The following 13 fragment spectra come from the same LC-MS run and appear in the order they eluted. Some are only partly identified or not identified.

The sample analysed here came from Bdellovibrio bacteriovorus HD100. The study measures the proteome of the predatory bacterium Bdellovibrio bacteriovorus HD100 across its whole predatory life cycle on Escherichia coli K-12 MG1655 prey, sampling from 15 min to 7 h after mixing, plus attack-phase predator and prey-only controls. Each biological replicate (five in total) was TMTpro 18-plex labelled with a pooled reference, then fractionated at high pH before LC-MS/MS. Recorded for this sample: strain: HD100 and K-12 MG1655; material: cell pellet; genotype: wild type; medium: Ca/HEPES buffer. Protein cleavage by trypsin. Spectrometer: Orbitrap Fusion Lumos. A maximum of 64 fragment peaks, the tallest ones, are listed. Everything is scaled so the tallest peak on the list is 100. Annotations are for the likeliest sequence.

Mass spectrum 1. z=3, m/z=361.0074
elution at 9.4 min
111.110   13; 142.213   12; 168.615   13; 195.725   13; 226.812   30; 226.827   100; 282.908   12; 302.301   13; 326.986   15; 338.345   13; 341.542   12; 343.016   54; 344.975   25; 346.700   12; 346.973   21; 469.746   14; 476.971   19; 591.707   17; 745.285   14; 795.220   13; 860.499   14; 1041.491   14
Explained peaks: none made
Possible identities: not identified

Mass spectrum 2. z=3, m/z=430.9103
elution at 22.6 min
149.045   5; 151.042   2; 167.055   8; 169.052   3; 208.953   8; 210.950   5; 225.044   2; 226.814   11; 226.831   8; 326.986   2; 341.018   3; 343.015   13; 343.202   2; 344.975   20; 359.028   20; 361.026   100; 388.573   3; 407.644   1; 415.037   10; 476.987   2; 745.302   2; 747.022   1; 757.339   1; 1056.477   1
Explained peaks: none made
Possible identities: no peptide assigned

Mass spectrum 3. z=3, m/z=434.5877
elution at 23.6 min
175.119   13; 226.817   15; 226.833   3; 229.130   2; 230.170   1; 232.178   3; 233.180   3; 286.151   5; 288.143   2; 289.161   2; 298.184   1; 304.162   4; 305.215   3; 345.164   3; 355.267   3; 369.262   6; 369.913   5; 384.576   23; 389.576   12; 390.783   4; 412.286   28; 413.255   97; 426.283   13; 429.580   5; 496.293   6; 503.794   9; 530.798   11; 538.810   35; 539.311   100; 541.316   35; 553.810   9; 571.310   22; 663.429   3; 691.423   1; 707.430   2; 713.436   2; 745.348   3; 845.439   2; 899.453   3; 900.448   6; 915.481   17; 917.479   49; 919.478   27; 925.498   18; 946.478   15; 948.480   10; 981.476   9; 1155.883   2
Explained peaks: none made
Possible identities: unidentified

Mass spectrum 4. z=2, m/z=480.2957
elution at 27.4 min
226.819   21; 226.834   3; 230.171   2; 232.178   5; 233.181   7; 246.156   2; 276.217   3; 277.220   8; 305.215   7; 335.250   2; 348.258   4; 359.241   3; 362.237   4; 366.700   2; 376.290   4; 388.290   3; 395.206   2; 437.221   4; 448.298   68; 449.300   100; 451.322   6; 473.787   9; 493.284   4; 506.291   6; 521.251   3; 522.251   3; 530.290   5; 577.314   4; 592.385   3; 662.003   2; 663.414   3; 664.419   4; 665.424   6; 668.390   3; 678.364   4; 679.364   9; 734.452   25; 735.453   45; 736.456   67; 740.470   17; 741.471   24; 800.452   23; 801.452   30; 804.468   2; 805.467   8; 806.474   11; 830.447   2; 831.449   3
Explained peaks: none made
Possible identities: no confident match

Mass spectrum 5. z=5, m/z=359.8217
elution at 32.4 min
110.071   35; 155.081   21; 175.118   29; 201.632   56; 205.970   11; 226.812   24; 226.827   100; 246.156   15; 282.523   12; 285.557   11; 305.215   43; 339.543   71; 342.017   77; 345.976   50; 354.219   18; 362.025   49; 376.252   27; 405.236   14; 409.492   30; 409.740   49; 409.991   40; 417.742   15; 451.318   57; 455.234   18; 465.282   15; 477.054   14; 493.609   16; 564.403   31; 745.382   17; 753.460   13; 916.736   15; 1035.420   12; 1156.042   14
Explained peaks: none made
Possible identities: not identified

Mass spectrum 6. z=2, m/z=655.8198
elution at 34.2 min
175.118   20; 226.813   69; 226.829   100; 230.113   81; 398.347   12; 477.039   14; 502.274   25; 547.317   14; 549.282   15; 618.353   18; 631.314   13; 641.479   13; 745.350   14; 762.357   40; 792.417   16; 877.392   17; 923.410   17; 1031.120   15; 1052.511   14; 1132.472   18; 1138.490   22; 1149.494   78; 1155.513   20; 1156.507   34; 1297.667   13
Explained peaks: [(175.118, "y1"), (502.274, "y4"), (631.314, "y5"), (762.357, "y6"), (877.392, "y7"), (549.282, "b2"), (923.410, "b5")]
Possible identities: {"(+304.21)-EDMENVNR": "strong"}
Modified residues: a TMTpro tag on the N-terminus
Intensity explained: 21%
Bonds covered: 6 of 7
Protein match: histidine kinase (Bd1657, Q6MMH4)

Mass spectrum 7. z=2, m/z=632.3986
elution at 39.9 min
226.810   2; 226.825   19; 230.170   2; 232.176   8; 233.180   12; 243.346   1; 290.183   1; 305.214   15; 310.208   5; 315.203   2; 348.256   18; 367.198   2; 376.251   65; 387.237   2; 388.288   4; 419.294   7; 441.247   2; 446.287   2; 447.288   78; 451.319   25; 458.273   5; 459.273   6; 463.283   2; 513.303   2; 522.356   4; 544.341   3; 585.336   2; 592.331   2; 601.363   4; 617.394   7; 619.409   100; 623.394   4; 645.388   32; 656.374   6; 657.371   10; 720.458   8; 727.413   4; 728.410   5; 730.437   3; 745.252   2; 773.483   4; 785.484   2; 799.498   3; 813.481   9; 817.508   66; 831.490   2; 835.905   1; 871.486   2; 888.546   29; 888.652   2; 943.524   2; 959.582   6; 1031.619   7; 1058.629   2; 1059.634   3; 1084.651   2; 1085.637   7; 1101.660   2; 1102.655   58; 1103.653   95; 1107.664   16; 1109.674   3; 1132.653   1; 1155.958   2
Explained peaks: [(451.319, "y1"), (522.356, "y2"), (619.409, "y3"), (720.458, "y4"), (817.508, "y5"), (888.546, "y6"), (376.251, "b1"), (447.288, "b2"), (544.341, "b3"), (645.388, "b4"), (813.481, "b6"), (799.498, "y5-18"), (348.256, "a1"), (419.294, "a2"), (617.394, "a4"), (785.484, "a6"), (623.394, "precursor-18^2"), (367.198, "internal-APTP"), (305.214, "intact tag")]
Possible identities: {"(+304.21)-AAPTPAK(+304.21)": "strong"}
Modified residues: a TMTpro tag on the N-terminus and a TMTpro tag on K7
Intensity explained: 59%
Bonds covered: 6 of 6

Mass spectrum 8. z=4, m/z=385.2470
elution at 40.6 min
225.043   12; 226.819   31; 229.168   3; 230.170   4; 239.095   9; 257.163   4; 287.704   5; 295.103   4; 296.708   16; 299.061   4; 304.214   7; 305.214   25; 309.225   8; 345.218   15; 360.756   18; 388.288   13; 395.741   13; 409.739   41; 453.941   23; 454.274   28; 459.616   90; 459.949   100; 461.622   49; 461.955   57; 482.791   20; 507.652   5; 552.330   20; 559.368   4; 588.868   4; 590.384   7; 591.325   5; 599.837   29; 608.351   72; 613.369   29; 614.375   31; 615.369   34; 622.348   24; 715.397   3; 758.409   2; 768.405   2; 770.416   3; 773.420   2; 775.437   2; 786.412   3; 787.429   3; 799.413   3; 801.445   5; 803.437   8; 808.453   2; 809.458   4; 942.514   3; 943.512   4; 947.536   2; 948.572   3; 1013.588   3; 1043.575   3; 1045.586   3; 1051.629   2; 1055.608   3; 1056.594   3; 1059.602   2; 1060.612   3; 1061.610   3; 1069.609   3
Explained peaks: [(304.214, "y2^2"), (360.756, "y3^2"), (482.791, "y5^2"), (287.704, "b2^2"), (345.218, "b3^2"), (409.739, "b4^2"), (552.330, "y6-17^2"), (801.445, "b4-17"), (305.214, "intact tag")]
Possible identities: {"(+304.21)-IRDEIK(+304.21)R": "weak"}

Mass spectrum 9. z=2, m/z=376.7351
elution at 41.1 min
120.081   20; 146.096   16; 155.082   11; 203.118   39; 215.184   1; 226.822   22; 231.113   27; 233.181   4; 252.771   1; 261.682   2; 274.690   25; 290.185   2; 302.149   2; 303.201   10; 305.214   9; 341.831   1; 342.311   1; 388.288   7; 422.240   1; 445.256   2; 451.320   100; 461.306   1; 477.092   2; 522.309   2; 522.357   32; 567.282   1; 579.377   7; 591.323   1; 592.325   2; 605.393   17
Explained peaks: none made
Possible identities: no peptide assigned

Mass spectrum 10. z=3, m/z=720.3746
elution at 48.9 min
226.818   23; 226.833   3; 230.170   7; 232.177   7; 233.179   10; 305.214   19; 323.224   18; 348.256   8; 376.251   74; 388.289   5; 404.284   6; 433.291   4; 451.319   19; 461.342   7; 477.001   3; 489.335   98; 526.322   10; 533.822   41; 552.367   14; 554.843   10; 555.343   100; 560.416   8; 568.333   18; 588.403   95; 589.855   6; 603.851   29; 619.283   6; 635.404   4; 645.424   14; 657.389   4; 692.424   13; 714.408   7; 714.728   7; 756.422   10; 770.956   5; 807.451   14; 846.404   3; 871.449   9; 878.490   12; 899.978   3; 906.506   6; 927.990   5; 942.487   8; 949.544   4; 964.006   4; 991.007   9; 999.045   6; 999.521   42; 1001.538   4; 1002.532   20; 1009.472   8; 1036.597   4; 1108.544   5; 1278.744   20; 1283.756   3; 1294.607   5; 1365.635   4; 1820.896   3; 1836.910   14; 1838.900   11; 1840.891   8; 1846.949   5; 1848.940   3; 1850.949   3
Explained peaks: none made
Possible identities: no peptide assigned

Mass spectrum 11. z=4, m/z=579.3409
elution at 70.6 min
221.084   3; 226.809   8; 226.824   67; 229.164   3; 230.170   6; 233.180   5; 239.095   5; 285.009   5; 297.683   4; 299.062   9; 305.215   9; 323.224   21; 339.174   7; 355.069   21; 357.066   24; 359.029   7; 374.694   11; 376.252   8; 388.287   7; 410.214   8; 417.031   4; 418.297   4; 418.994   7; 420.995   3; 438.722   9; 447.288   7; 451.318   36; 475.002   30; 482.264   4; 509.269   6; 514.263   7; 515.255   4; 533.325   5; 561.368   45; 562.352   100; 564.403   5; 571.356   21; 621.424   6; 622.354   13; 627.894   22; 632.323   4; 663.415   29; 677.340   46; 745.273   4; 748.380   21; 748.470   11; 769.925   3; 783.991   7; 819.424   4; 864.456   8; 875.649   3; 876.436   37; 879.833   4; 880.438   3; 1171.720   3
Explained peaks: none made
Possible identities: unassigned

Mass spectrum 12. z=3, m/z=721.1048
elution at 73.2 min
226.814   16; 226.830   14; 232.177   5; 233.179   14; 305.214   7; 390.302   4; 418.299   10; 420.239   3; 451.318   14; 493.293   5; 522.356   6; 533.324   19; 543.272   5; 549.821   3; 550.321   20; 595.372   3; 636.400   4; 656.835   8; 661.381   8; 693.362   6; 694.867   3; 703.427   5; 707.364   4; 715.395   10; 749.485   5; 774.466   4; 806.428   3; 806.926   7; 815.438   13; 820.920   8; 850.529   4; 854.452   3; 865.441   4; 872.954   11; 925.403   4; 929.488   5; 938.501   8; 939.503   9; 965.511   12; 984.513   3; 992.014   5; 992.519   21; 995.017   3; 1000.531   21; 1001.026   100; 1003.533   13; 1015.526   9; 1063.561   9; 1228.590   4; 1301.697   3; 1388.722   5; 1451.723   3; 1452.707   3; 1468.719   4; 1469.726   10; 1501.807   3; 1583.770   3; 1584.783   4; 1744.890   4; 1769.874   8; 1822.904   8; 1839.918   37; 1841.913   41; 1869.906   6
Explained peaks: none made
Possible identities: unassigned

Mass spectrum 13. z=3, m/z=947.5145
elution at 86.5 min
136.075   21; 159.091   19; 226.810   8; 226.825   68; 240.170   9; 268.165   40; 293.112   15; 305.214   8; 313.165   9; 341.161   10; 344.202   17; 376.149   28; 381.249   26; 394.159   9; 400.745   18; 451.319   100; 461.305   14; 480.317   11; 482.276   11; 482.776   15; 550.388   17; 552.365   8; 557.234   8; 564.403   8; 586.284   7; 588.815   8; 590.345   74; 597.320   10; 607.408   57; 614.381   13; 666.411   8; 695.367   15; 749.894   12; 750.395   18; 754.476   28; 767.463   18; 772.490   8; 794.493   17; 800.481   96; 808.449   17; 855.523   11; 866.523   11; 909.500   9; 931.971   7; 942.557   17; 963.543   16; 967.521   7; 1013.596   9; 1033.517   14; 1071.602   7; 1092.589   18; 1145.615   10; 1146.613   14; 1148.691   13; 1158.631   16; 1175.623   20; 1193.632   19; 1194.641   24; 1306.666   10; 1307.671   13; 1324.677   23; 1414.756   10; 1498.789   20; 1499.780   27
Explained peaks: [(451.319, "y1"), (564.403, "y2"), (794.493, "y4"), (1148.691, "y8"), (695.367, "b4"), (808.449, "b5"), (909.500, "b6"), (1306.666, "b10"), (159.091, "imm(W)"), (305.214, "intact tag"), (1307.671, "b10 M+1")]
Possible identities: {"(+304.21)-GDFAITGPGWTGDLPTGVTEIK(+304.21)": "strong"}
Modified residues: a TMTpro tag on the N-terminus and a TMTpro tag on K22
Intensity explained: 18%
Bonds covered: 8 of 21
Protein match: DUF1254 domain-containing protein (Bd0996, Q6MP68)